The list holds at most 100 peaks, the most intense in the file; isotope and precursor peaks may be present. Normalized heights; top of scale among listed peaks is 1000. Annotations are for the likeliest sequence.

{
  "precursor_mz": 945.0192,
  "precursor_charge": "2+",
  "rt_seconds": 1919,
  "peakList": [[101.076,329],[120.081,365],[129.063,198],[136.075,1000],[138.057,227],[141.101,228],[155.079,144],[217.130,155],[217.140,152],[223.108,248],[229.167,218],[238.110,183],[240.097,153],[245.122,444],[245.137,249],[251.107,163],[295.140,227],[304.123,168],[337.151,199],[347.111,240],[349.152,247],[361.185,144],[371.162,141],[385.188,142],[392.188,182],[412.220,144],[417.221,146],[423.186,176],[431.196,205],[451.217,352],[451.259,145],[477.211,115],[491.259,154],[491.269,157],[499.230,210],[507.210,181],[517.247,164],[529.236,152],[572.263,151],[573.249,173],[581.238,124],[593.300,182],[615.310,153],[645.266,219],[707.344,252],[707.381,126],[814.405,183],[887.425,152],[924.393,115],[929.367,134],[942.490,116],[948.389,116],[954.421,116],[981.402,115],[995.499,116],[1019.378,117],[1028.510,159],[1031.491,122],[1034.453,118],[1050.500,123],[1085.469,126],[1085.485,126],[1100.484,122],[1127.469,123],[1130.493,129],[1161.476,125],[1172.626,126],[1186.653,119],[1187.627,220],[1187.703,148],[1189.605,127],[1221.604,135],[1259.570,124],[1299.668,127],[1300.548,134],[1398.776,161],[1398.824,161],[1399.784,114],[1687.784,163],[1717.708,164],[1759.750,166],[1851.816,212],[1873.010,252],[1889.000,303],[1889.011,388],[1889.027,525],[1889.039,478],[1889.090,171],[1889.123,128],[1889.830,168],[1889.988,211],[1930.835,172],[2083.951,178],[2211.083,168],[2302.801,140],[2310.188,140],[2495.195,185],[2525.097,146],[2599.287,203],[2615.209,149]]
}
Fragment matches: 245.12 (b2), 1889.01 (prec), 120.08 (immonium F), 129.06 (y1-H2O), 814.41 (y14-NH3^2+), 392.19 (b3), 1398.78 (y12), 491.27 (b4), 217.13 (a2), 529.24 (y4-NH3), 887.43 (y7), 417.22 (y3), 1299.67 (y11), 1186.65 (y10), 1399.78 (y12 M+1)
Peptide: FPFVVLGNKIDLENRQ (fairly confident, 90%)
Mods: none
Elemental formula: C87H137N23O24
Calculated monoisotopic mass: 1888.0207 Da
Precursor error: +1.7 ppm
Species: Homo sapiens
Residues the ladder does not order: F1-P2, G7-K9, I10-E13, N14-Q16

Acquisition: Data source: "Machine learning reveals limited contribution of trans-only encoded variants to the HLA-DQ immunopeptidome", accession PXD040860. The sample comes from Homo sapiens. Sample conditions: run type: fraction series; strain: IHW09031; material: HLA-homozygous B lymphoblastoid cells; medium: RPMI with 15% fetal bovine serum and sodium pyruvate; extract: HLA-DQ-bound peptides (SPVL3 antibody affinity eluate); fraction: RP-HPLC fraction 24. The spectra come from peptides that were not subjected to protease digestion. MS used: TripleTOF 5600.